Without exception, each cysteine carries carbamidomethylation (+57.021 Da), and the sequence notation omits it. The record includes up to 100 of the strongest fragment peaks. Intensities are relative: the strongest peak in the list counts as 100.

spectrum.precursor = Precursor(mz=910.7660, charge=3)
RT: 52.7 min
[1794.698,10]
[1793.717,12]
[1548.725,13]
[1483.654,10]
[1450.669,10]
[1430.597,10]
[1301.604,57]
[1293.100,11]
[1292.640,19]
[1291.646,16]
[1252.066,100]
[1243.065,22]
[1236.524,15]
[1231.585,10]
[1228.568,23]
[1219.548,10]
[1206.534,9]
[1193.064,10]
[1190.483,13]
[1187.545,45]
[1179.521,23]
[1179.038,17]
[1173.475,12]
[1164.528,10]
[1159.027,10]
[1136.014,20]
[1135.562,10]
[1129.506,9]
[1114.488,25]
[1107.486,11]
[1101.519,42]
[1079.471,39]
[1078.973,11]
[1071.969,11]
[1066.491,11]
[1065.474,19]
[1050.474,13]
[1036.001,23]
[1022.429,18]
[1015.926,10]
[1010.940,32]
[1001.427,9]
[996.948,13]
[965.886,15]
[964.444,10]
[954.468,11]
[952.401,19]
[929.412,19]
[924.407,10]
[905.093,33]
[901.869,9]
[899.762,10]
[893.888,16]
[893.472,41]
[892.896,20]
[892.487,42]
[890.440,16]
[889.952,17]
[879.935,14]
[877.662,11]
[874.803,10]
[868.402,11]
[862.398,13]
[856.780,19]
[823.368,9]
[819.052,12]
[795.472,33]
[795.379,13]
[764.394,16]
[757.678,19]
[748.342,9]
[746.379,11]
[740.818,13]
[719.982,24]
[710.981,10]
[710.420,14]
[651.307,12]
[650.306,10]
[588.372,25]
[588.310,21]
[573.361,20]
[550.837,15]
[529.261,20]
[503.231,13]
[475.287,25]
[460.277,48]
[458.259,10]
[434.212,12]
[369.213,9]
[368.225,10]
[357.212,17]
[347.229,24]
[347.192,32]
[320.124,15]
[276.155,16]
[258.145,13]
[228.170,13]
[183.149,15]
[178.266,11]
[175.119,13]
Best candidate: KVEGDMYESANNRAEYYHLLAEK (prob. 99%)
Formula: C119H180N32O40S
Monoisotopic mass: 2729.2755 Da
Matched intensity: 41%
Bond coverage: 14 of 22
Protein match: Histone acetyltransferase p300 (EP300, Q09472)
Observed mass: 2729.276 Da
Peak labels: y2 at 276.155, y3 at 347.192, y4 at 460.277, y5 at 573.361, y6 at 710.420, y15^2 at 889.952, y16^2 at 954.468, y17^2 at 1036.001, y18^2 at 1101.519, y19^2 at 1159.027, y20^2 at 1187.545, y21^2 at 1252.066, y22^2 at 1301.604, b2 at 228.170, b3 at 357.212, b5 at 529.261, b7 at 823.368, b8 at 952.401, b16^2 at 929.412, b17^2 at 1010.940, b18^2 at 1079.471, b19^2 at 1136.014, y2-18 at 258.145, y20-17^2 at 1179.038, y21-18^2 at 1243.065, y22-17^2 at 1293.100, b21-17^2 at 1219.548, prec-17^3 at 905.093

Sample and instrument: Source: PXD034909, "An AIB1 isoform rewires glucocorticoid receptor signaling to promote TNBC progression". Sample species: Homo sapiens. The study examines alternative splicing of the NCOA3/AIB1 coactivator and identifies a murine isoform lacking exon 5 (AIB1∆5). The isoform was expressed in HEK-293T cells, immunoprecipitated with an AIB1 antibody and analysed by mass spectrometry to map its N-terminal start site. Recorded for this sample: strain: HEK-293T; material: cells; genotype: transient overexpression of murine AIB1 exon 5 skipped isoform (AIB1∆5); time: 24 h after transfection; treatment: pull-down with anti-AIB1 antibody; extract: AIB1 immunoprecipitate. The sample was digested using trypsin. Instrument: Orbitrap Fusion Lumos, HCD.